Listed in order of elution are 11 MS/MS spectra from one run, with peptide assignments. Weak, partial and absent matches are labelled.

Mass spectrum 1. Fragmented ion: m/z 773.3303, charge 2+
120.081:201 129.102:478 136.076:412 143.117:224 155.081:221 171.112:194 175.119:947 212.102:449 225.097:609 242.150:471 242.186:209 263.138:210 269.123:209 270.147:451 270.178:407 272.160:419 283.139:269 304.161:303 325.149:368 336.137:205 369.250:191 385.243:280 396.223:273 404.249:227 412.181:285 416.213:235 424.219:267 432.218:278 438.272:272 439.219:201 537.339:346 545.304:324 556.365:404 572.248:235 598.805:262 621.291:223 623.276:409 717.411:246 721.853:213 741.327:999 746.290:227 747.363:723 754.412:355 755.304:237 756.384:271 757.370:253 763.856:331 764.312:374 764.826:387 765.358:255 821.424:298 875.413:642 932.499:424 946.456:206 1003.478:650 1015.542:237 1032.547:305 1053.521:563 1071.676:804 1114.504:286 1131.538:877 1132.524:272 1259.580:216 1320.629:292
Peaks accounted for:
mz,ion
175.119,y1 +R
572.248,y4 +YM[Oxidation]S
155.081,b2 +PG
212.102,b3 +G
269.123,b4 +G
746.290,b9
623.276,y5-CH4SO
741.327,p-CH4SO++
136.076,immonium Y
Match: PGGGSSSTDIDYM[Oxidation]SR (0.65)

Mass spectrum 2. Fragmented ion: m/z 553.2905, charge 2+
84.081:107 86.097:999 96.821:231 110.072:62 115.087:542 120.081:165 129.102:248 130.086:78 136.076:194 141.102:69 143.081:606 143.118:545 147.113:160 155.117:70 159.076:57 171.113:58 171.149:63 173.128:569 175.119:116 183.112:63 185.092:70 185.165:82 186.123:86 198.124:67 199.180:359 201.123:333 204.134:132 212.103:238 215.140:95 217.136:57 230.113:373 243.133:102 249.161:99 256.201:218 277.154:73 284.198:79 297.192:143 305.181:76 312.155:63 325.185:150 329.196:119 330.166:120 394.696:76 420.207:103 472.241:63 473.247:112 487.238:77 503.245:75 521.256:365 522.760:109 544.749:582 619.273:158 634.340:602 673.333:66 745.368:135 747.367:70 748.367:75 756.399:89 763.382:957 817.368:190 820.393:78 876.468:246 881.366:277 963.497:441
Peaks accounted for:
mz,ion
147.113,y1 +K
204.134,y2 +G
305.181,y3 +T
420.207,y4 +S[Formyl]
521.256,y5 +T
634.340,y6 +I
763.382,y7 +E
876.468,y8 +L
963.497,y9 +S
143.081,b2 +AA
230.113,b3 +S
472.241,b5 +LE
129.102,y1-H2O
130.086,y1-NH3
186.123,y2-H2O
503.245,y5-H2O
745.368,y7-H2O
473.247,y9-H2O++
212.103,b3-H2O
325.185,b4-H2O
115.087,a2
159.076,int AS
173.128,int SL-CO
183.112,int SL-H2O
201.123,int SL
215.140,int IT
243.133,int LE
312.155,int SLE-H2O
330.166,int SLE
84.081,immonium K-NH3
86.097,immonium L/I
Match: AASLEITS[Formyl]TGK (0.80)

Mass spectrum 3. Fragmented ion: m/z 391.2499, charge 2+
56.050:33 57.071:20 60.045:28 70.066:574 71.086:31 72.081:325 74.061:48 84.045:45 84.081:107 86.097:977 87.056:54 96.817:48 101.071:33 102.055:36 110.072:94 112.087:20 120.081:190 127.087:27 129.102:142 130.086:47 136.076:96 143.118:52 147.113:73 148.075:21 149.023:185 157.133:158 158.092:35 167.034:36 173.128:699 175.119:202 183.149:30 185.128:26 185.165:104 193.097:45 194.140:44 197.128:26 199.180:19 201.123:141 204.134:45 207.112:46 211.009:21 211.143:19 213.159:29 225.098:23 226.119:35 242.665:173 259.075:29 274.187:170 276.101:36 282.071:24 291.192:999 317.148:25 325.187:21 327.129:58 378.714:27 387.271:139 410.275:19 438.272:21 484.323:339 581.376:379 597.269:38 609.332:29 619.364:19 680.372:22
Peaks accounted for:
mz,ion
175.119,y1 +R
274.187,y2 +V
387.271,y3 +L
484.323,y4 +P
242.665,y4++
581.376,y5 +P
291.192,y5++
201.123,b2 +SL
158.092,y1-NH3
60.045,a1
173.128,a2
183.149,int LP-CO
185.165,int LV-CO
211.143,int LP
213.159,int LV
70.066,immonium P
72.081,immonium V
86.097,immonium L/I
112.087,immonium R-NH3
Match: SLPPLVR (0.95)
PTMs: none
Chemical formula: C36H64N10O9
Precursor error: -0.7 ppm
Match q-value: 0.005
Stretches of unproven order: S1-L2

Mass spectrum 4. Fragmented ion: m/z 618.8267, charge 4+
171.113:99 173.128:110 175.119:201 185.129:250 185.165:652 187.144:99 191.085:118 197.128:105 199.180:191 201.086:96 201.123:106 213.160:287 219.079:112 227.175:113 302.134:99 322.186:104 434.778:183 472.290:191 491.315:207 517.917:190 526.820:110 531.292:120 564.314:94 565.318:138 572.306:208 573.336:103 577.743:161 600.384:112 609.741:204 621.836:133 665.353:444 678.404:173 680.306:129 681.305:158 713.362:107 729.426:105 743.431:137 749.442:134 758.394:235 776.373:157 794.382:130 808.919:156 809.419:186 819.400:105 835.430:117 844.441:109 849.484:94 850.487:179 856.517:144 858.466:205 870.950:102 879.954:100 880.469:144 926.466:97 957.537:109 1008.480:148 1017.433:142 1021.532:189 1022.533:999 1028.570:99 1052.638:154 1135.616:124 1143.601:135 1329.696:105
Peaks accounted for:
mz,ion
175.119,y1 +R
472.290,y4 +PTV
600.384,y5 +K
729.426,y6 +E
858.466,y7 +E
957.537,y8 +V
1028.570,y9 +A
1143.601,y10 +D
572.306,y10++
621.836,y11++ +V
1329.696,y12 +S
665.353,y12++
758.394,y13++ +W
808.919,y14++ +T
844.441,y15++ +A
879.954,y16++ +A
185.129,b2 +AL
835.430,y15-H2O++
870.950,y16-H2O++
302.134,int AET
809.419,y14++ isotope
Match: ALAETVQAATWSVDAVEEKPTVR via the M+1 peak (0.99)
PTMs: none
Chemical formula: C108H175N29O37
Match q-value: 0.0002
Stretches of unproven order: A1-L2, A3-Q7, P20-V22

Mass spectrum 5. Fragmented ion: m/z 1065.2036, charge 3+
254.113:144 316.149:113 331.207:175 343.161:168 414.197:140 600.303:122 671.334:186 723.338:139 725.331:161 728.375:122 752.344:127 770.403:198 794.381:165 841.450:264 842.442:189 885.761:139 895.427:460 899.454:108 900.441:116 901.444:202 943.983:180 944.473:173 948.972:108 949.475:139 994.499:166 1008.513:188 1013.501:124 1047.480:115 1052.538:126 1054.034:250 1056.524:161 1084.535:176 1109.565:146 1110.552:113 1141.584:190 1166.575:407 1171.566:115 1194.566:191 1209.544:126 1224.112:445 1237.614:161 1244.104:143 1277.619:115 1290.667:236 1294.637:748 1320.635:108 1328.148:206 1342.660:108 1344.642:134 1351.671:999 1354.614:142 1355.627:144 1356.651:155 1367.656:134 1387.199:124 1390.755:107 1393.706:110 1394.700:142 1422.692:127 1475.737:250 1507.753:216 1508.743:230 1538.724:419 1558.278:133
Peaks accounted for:
mz,ion
331.207,y3 +GVR
723.338,y6 +NYD
794.381,y7 +A
895.427,y8 +T
1008.513,y9 +I
1109.565,y10 +T
1166.575,y11 +G
1237.614,y12 +A
1294.637,y13 +G
1393.706,y14 +V
1507.753,y15 +N
1054.034,y21++
728.375,b6
841.450,b7 +I
1013.501,b9 +GD
1084.535,b10 +A
1171.566,b11 +S
671.334,b13++ +LG
899.454,b17++
948.972,b18++ +V
1508.743,b30++
1277.619,y13-NH3
343.161,int ENV
414.197,int LGEN
949.475,b18++ isotope
1394.700,y14 isotope
Match: INHLSYIGDASLGENVNVGAGTITANYDGVR via the M+3 peak (0.99)
PTMs: none
Chemical formula: C137H216N40O48
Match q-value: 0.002
Stretches of unproven order: I1-Y6, G8-D9, L12-G13, E14-V16, N26-D28, G29-V30

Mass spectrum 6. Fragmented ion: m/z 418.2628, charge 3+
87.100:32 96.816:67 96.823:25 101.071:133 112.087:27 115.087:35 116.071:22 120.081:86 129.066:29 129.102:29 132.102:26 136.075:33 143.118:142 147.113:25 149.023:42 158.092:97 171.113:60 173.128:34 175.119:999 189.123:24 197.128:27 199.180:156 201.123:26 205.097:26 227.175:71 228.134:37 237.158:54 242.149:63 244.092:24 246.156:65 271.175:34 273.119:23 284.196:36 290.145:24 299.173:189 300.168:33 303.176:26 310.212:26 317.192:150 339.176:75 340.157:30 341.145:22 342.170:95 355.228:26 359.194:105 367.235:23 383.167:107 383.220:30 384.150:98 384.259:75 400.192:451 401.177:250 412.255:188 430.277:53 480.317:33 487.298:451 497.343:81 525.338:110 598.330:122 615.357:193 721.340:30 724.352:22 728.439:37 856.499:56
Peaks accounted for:
mz,ion
175.119,y1 +R
246.156,y2 +A
317.192,y3 +A
430.277,y4 +L
487.298,y5 +G
615.357,y6 +Q
728.439,y7 +I
856.499,y9 +GA
227.175,b2 +II
284.196,b3 +G
525.338,b6 +IGA
158.092,y1-NH3
300.168,y3-NH3
598.330,y6-NH3
199.180,a2
497.343,a6
412.255,p-H2O+++
129.066,int GA
143.118,int IG-CO
171.113,int IG
228.134,int GIG
242.149,int IQ
299.173,int IQG
101.071,immonium Q
112.087,immonium R-NH3
Match: IIGIGAIQGLAAR (0.99)
PTMs: none
Chemical formula: C56H101N17O15
Precursor error: +0.2 ppm
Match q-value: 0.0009
Stretches of unproven order: G5-A6

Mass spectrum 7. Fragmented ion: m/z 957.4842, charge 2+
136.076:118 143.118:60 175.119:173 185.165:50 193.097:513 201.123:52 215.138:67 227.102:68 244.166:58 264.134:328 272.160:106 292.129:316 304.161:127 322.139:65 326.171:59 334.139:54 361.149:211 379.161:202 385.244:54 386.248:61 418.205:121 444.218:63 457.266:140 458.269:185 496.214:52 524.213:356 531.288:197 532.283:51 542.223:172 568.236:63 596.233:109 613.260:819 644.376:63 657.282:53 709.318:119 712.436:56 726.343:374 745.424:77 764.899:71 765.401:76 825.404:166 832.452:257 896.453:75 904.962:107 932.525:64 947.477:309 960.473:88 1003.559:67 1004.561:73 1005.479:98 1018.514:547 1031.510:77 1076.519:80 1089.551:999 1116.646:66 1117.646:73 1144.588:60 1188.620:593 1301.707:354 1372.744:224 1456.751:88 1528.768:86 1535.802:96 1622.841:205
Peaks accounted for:
mz,ion
175.119,y1 +R
304.161,y2 +E
418.205,y3 +N
531.288,y4 +L
644.376,y5 +I
745.424,y6 +T
832.452,y7 +S
947.477,y8 +D
1018.514,y9 +A
1089.551,y10 +A
1188.620,y11 +V
1301.707,y12 +L
1372.744,y13 +A
1535.802,y14 +Y
1622.841,y15 +S
292.129,b2 +[Carbamidomethyl]-YA
379.161,b3 +S
542.223,b4 +Y
613.260,b5 +A
726.343,b6 +L
896.453,b8 +VA
361.149,b3-H2O
524.213,b4-H2O
193.097,a1
264.134,a2
215.138,int TI
322.139,int ASY
136.076,immonium Y
Match: [Carbamidomethyl]-YASYALVAADSTILNER (0.70)

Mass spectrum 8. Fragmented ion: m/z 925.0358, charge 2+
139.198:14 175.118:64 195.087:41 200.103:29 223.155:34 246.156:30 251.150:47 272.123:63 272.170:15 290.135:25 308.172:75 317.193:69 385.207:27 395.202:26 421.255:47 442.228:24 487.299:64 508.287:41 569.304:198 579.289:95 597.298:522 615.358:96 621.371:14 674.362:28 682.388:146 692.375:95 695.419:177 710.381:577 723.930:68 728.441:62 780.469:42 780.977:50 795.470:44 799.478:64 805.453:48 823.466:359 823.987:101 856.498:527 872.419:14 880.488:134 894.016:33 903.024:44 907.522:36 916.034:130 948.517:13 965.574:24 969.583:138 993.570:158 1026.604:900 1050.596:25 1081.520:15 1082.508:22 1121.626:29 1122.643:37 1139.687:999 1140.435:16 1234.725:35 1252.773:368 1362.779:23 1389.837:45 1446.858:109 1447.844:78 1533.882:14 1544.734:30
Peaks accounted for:
mz,ion
175.118,y1 +R
246.156,y2 +A
317.193,y3 +A
487.299,y5 +GL
615.358,y6 +Q
728.441,y7 +I
799.478,y8 +A
856.498,y9 +G
969.583,y10 +I
1026.604,y11 +G
1139.687,y12 +I
1252.773,y13 +I
1389.837,y14 +H
695.419,y14++
1446.858,y15 +G
723.930,y15++
780.469,y16++ +L
823.987,y17++ +S
290.135,b3 +TTS
597.298,b6 +LGH
710.381,b7 +I
823.466,b8 +I
880.488,b9 +G
993.570,b10 +I
1050.596,b11 +G
1121.626,b12 +A
1234.725,b13 +I
1362.779,b14 +Q
272.123,b3-H2O
385.207,b4-H2O
442.228,b5-H2O
579.289,b6-H2O
692.375,b7-H2O
805.453,b8-H2O
569.304,a6
682.388,a7
795.470,a8
965.574,a10
916.034,p-H2O++
195.087,int GH
223.155,int HI-CO
251.150,int HI
308.172,int LGH
395.202,int SLGH
421.255,int LGHI
780.977,y16++ isotope
Match: TTSLGHIIGIGAIQGLAAR (0.99)
PTMs: none
Chemical formula: C81H141N25O24
Precursor error: -0.6 ppm
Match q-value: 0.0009
Stretches of unproven order: G15-L16

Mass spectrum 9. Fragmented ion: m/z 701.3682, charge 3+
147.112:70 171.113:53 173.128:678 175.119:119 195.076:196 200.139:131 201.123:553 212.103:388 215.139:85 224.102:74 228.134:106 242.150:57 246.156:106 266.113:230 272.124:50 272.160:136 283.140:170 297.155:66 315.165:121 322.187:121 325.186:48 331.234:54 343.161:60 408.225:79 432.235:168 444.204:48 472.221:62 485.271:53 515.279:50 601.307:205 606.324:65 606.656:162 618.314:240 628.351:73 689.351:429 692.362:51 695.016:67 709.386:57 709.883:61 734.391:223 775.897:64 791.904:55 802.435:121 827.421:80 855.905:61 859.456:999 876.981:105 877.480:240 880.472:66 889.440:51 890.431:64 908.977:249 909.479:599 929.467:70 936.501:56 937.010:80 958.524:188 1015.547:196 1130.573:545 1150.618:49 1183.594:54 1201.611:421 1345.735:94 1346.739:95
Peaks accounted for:
mz,ion
147.112,y1 +K
331.234,y3 +LA
1345.735,y12
908.977,y17++
606.324,y17+++
212.103,b2 +NP
283.140,b3 +A
791.904,b15++
827.421,b16++ +A
200.139,y2-H2O
201.123,y2-NH3
876.981,y17-CH4SO++
195.076,b2-NH3
266.113,b3-NH3
228.134,int GLG
325.186,int PGLG
472.221,int PGLGM[Oxidation]
606.656,y17+++ isotope
877.480,y17-CH4SO++ isotope
909.479,y17++ isotope
1346.739,y12 isotope
Match: NPAPGLGM[Oxidation]PVFDKLEADLAK via the M+3 peak (0.45); alternatively NPAP[Oxidation]GLGMPVFDKLEADLAK via the M+3 peak (0.35)
The doubt is over which residue is modified.

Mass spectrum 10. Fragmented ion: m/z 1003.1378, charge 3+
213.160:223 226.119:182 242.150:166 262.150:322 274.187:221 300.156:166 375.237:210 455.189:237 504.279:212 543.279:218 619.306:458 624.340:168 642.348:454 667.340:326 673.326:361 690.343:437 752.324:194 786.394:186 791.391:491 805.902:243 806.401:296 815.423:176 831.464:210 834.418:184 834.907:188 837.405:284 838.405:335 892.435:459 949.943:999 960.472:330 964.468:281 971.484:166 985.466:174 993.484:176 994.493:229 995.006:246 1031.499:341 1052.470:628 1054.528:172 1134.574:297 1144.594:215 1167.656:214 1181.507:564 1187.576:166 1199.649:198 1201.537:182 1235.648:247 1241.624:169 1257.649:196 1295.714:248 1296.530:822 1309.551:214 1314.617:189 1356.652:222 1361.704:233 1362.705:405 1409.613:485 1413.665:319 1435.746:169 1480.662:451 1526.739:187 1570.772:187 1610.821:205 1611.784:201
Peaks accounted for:
mz,ion
262.150,y2 +SR
375.237,y3 +L
504.279,y4 +E
619.306,y5 +D
690.343,y6 +A
791.391,y7 +T
892.435,y8 +T
1052.470,y9 +C[Carbamidomethyl]
1181.507,y10 +E
1296.530,y11 +D
1409.613,y12 +L
1480.662,y13 +A
213.160,b2 +VL
667.340,b7
964.468,b10 +PAE
1356.652,b14
1413.665,b15 +G
1526.739,b16 +I
242.150,int GIA
300.156,int ALD
455.189,int PDGAN
Match: VLPDGANPAESTGFGIALDEC[Carbamidomethyl]TTADELSR via the M+1 peak (0.99)
PTMs: carbamidomethylation on C21
Chemical formula: C126H200N34O49S
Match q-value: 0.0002
Stretches of unproven order: V1-L2, P3-N7, P8-E10, S11-F14, S28-R29

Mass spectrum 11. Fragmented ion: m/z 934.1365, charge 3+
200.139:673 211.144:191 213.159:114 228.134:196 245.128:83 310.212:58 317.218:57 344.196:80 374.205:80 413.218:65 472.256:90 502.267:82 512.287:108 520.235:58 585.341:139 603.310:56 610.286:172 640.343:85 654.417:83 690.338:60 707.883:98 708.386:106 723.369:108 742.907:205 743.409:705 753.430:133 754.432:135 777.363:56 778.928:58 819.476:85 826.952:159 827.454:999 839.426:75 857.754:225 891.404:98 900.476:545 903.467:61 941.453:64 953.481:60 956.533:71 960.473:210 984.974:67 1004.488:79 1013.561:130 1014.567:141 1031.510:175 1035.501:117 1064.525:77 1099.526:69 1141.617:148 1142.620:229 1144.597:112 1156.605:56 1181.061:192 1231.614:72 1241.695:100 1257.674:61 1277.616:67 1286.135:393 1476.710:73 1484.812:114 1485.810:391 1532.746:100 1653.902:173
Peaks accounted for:
mz,ion
777.363,y7
891.404,y8 +N
1004.488,y9 +L
1231.614,y12 +GGL
1476.710,y15 +GST
839.426,b9
1064.525,b11 +PQ
Match: TASALN[Ammonia-loss]GQLPQFIGSTGGLLNAAETEEK (0.25); alternatively TASALNGQ[Ammonia-loss]LPQFIGSTGGLLNAAETEEK (0.05)
The doubt is over which residue is modified.

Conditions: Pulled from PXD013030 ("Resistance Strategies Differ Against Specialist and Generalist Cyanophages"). Sample conditions: organism: Synechococcus; treatment: cyanophage infection. The peptides result from digestion with trypsin. The instrument in this experiment was Q Exactive; ions were fragmented by HCD.